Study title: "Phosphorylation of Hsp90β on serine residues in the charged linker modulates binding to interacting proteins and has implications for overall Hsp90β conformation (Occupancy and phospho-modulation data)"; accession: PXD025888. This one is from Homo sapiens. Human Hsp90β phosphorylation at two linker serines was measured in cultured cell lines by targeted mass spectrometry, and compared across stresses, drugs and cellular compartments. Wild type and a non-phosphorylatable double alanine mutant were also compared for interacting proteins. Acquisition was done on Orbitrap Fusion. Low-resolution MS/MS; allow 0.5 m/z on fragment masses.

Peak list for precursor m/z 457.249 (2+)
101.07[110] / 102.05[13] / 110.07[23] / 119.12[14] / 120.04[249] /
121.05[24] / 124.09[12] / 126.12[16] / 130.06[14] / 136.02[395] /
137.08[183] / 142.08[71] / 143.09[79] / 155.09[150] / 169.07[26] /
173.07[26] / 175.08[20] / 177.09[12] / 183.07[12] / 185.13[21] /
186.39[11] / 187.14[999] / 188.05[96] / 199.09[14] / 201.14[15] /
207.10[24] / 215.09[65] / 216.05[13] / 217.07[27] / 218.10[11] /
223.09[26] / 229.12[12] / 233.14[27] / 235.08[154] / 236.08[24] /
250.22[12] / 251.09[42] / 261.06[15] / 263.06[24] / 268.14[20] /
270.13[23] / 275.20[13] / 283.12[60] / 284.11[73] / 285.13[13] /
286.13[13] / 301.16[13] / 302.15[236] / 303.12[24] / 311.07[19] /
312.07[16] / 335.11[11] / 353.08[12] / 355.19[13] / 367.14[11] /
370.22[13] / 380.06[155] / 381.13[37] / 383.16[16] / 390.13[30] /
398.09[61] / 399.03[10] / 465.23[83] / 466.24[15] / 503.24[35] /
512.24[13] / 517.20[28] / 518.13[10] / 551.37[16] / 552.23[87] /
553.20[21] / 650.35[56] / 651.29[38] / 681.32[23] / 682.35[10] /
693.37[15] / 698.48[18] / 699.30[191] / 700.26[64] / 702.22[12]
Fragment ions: 155.09 is y1 +K[Label:13C(6)15N(2)]; 302.15 is y2 +F; 465.23 is y3 +Y; 552.23 is y4 +S; 699.30 is y5 +F; 215.09 is b2 +TI; 284.11 is y2-H2O; 681.32 is y5-H2O; 187.14 is a2; 120.04 is imm F; 136.02 is imm Y; 466.24 is y3 isotope; 553.20 is y4 isotope; 682.35 is y5-H2O isotope; 700.26 is y5 isotope
Plausible peptides: {"TIFSYFK[Label:13C(6)15N(2)]": "99%"}
Modified residues: a heavy SILAC label on K7 | Monoisotopic mass: 912.4837 Da | Matched intensity: 57% | Source protein: Probable ATP-dependent RNA helicase DDX41 (DDX41, Q9UJV9) | Neutral mass: 912.483 Da | Order not fixed by the main ion series: T1-I2